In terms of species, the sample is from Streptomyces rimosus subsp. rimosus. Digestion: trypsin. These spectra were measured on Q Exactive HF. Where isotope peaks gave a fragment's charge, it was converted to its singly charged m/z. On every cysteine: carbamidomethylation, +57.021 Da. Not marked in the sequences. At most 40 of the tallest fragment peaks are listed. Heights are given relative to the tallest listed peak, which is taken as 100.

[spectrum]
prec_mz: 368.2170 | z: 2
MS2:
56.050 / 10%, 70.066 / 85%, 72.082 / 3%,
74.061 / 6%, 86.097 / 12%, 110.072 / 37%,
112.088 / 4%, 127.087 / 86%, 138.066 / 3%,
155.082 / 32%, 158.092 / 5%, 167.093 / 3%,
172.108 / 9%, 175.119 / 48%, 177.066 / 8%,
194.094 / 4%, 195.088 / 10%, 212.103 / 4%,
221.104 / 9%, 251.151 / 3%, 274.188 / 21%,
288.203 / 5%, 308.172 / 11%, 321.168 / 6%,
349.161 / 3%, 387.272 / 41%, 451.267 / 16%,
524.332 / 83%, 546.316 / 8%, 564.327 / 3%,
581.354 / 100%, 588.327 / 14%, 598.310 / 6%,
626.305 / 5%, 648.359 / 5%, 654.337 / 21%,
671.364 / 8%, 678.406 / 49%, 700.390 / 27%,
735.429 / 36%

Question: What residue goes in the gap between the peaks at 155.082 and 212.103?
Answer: The separation is 57.021, consistent with glycine (G) at residue mass 57.021.

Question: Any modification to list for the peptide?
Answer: Modifications to report: none.

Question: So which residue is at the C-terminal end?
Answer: Arginine [R].

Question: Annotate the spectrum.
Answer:
70.066	imm P
72.082	imm V
86.097	imm L/I
110.072	imm H
112.088	imm R-NH3
127.087	a2
155.082	b2
158.092	y1-NH3
167.093	GH-CO internal
175.119	y1
194.094	b3-H2O
195.088	GH internal
212.103	b3
251.151	HL internal
274.188	y2
308.172	GHL internal
321.168	a4
349.161	b4
387.272	y3
524.332	y4
564.327	y5-NH3
581.354	y5
678.406	y6
735.429	prec

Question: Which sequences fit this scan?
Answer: GPGHLVR 0.99

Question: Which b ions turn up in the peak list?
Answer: b2, b3 and b4.

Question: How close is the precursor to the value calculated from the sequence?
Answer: Referenced to the computed m/z of 368.2167, the error is +0.9 ppm.

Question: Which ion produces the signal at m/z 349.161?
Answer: That peak, m/z 349.161, is b4: the first 4 residues (GPGH), charge 1+.

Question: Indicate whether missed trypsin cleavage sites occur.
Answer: No.